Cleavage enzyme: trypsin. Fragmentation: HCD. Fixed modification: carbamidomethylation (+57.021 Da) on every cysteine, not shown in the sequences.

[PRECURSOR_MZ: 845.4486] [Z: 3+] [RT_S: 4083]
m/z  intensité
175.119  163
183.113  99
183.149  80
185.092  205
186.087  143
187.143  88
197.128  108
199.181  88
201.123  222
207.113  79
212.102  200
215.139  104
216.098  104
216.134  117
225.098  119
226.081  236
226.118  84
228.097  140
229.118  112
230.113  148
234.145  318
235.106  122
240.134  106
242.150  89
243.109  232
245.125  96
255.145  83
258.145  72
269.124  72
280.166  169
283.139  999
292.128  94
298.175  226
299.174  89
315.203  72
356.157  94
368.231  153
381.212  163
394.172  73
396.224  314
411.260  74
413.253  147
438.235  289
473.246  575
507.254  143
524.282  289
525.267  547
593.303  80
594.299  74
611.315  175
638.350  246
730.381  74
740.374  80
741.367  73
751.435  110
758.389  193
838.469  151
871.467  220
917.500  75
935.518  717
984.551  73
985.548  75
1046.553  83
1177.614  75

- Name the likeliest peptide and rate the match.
  PGQLQSFLLSGTQNQPSLLSGFSK, 0.99

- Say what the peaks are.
  b3+	283.139
y9+	935.518
y5+	525.267
y2+	234.145
b4+	396.224
y4+	438.235
b5+	524.282
y6+	638.350
internal QN	243.109
internal PSL	298.175
internal LS	201.123
b8+	871.467
internal PS	185.092
internal TQ-H2O	212.102
b7+	758.389
b6+	611.315
internal PSL-H2O	280.166
y3+	381.212
a4+	368.231
y8+	838.469
internal TQ	230.113
internal GQ	186.087
b5-NH3+	507.254
internal SF	235.106
y2-H2O+	216.134
y7+	751.435
internal LSG-H2O	240.134
internal QS	216.098
internal LS-H2O	183.113
internal SGF	292.128
internal QL	242.150
internal QP	226.118
y10-NH3+	1046.553
a3+	255.145
b7-H2O+	740.374
b6-H2O+	593.303
internal SF-CO	207.113
y11+	1177.614
y9-H2O+	917.500
b9+ iso1	985.548
internal PSLL	411.260
b9+	984.551
internal LSG	258.145

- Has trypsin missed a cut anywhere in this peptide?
  No, none.

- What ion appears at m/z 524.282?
  m/z 524.282 = b5+; the first 5 residues (PGQLQ), charge 1+.

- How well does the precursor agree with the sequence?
  Error in ppm: +2.5 (calculated m/z 845.4465).